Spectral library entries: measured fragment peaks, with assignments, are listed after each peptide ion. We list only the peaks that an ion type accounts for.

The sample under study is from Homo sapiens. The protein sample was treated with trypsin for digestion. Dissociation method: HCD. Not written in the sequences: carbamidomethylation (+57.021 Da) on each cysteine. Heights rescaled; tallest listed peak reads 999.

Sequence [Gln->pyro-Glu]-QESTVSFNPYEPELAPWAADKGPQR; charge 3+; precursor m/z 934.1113
120.08 144 immonium F
136.08 88 immonium Y
233.13 105 internal PY-CO
241.08 90 b2+
261.12 105 internal PY
340.19 91 internal PEL
390.16 273 internal PYE
411.15 855 b4-H2O+
429.16 361 b4+
457.25 108 y4+
500.23 120 a5+
504.21 116 internal NPYE
510.22 559 b5-H2O+
528.23 193 b5+
563.29 122 y10++
585.35 216 y5+
597.25 260 b6-H2O+
615.26 143 b6+
768.40 481 y14++
771.41 75 y7+
832.93 113 y15++
962.98 696 y17++
963.48 999 y17++ isotope
1020.00 254 y18++
1020.50 387 y18++ isotope
1093.54 127 y19++
1125.58 598 y10+
1137.05 320 y20++
1137.55 496 y20++ isotope
1196.61 224 y11+
1535.79 450 y14+
Match confidence: firm

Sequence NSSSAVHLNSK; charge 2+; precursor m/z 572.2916
110.07 551 immonium H
129.10 825 y1-H2O+
130.09 333 y1-NH3+
147.11 556 y1+
174.09 626 a2+
202.08 975 b2+
234.14 313 y2+
251.15 179 internal HL
271.10 197 b3-H2O+
348.19 484 y3+
471.76 252 y9++
515.27 303 y10++
563.79 230 prec-NH3++
564.28 239 prec-NH3++ isotope
598.33 999 y5+
697.40 502 y6+
768.43 336 y7+
855.47 694 y8+
942.50 723 y9+
Match confidence: firm

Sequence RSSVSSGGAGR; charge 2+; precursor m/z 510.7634
112.09 154 immonium R-NH3
157.11 138 y1-H2O+
158.09 191 y1-NH3+
175.12 369 y1+
215.11 124 y2-NH3+
286.15 67 y3-NH3+
487.22 318 y6-NH3+
502.25 999 prec-NH3++
591.28 91 y7+
690.35 71 y8+
718.35 119 b8+
761.39 81 a9+
777.38 120 y9+
789.38 104 b9+
818.41 57 a10+
846.40 180 b10+
864.42 303 y10+
Match confidence: firm